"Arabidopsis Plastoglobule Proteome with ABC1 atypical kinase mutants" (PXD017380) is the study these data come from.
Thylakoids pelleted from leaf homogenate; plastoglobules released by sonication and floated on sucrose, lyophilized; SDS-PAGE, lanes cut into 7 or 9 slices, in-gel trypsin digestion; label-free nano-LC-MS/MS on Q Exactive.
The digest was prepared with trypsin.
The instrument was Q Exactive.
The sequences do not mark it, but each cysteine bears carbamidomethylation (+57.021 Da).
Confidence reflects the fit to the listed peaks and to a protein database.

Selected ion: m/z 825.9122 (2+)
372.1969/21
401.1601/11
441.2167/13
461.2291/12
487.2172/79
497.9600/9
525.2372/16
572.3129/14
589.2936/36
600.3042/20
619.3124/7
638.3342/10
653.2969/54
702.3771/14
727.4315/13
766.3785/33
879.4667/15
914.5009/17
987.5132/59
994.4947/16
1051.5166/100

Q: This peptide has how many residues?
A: Peptide length = 16 residues.

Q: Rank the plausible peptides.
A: [Gln->pyro-Glu]-QFIDIGDILGASGSM[Oxidation]K
Confidence: very high, 99%

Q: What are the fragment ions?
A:
  372.1969 b3
  487.2172 b4
  525.2372 y5
  572.3129 a5
  589.2936 y7-CH4SO
  600.3042 b5
  653.2969 y7
  766.3785 y8
  879.4667 y9
  987.5132 y11-CH4SO
  994.4947 y10
  1051.5166 y11